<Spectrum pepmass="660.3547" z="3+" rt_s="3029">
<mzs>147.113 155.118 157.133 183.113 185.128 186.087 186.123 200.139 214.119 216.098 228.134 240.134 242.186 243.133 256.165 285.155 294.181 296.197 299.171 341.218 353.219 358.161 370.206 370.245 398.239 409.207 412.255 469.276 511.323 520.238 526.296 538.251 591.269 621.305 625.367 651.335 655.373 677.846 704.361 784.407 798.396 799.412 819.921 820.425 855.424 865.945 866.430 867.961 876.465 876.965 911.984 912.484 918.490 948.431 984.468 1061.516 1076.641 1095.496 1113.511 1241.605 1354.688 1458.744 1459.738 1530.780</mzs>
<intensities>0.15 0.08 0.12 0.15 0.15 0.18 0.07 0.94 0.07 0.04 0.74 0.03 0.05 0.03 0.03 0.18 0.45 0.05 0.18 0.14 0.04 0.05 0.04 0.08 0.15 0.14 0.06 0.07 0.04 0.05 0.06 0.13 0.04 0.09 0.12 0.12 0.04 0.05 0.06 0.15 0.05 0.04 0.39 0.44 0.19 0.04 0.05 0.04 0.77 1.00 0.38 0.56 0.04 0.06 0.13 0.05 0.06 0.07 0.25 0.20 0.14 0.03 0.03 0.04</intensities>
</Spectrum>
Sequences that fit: {"[Carbamidomethyl]-VAIANVLKEEGFIEDFK": 0.85}
Mods: carbamidomethylation on the N-terminus
Formula: C91H143N21O28
Mass error: +0.6 ppm
Cleavages seen: 16 of 16
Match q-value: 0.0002
Order not shown by the fragments: none
Fragment assignments:
  147.113 y1
  294.181 y2
  409.207 y3
  538.251 y4
  651.335 y5
  798.396 y6
  855.424 y7
  984.468 y8
  1113.511 y9
  1241.605 y10
  621.305 y10 2+
  1354.688 y11
  677.846 y11 2+
  784.407 y13 2+
  819.921 y14 2+
  876.465 y15 2+
  911.984 y16 2+
  228.134 b2
  341.218 b3
  412.255 b4
  526.296 b5
  625.367 b6
  520.238 y4-H2O
  1095.496 y9-H2O
  200.139 a2
  157.133 internal AI-CO
  185.128 internal AI
  186.087 internal AN
  186.123 internal NV-CO
  214.119 internal NV
  242.186 internal LK
  243.133 internal IE
  256.165 internal AIA
  285.155 internal ANV
  299.171 internal IAN
  358.161 internal IED
  370.206 internal AIAN
  398.239 internal IANV
  820.425 y14 2+ isotope
  876.965 y15 2+ isotope
  912.484 y16 2+ isotope

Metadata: The protein sample was treated with trypsin for digestion. Precursor fragmentation: HCD.